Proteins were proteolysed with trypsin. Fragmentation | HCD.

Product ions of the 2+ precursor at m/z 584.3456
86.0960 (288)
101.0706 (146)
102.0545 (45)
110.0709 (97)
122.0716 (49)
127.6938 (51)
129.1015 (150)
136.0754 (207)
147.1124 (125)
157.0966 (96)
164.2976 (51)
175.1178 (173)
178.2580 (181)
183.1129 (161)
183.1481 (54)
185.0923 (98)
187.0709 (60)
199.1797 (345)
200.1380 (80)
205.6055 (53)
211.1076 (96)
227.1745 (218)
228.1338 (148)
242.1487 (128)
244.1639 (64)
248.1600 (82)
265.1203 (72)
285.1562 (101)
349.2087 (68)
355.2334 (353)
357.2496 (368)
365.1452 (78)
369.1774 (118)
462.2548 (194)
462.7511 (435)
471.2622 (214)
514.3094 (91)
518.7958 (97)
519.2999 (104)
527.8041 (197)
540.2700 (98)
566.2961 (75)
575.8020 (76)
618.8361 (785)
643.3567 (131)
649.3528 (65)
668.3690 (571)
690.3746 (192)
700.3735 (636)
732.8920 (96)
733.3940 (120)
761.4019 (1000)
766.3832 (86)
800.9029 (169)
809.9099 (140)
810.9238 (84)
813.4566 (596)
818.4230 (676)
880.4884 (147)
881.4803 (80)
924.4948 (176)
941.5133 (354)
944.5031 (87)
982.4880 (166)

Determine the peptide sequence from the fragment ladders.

Precursor m/z 584.3456 at 2+ works out to 1166.677 Da neutral mass.

y ions: C-terminus first, starting mass water plus a proton (19.018):
y1 147.1124: +128.0946 = K
y2 244.1639: +97.0515 = P
y4 514.3094: +270.1455 = a gap, perhaps N + R
y5 643.3567: +129.0473 = E
y6 700.3735: +57.0168 = G
y7 813.4566: +113.0831 = L/I
y8 941.5133: +128.0567 = Q
MH+ exceeds the last y ion by 226.17, corresponding to a mass that would fit L/I + L/I

The b-ion series, read from the N-terminus, with a start of 1.007 (one proton):
b2 227.1745: +226.1672 = a mass that would fit L/I + L/I
b3 355.2334: +128.0589 = Q

These singly charged ions give only part of the sequence: (226.1672 Da)QLGE(270.1455 Da)PK. Leu and Ile weigh the same, so both are written L.

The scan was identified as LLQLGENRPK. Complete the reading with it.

Gap 226.1672 -> LL (226.168)
Gap 270.1455 -> NR (270.144)
Total: 1166.677 Da calculated, 1166.677 Da from the precursor.

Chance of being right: 99%
Fragment matches: 147.11: y1+; 244.16: y2+; 514.31: y4+; 643.36: y5+; 700.37: y6+; 813.46: y7+; 941.51: y8+; 471.26: y8++; 527.80: y9++; 227.17: b2+; 355.23: b3+; 129.10: y1-H2O+; 924.49: y8-NH3+; 462.25: y8-H2O++; 462.75: y8-NH3++; 518.80: y9-H2O++; 199.18: a2+; 86.10: imm. L/I; 101.07: imm. Q; 102.05: imm. E; 519.30: y9-H2O++ iso1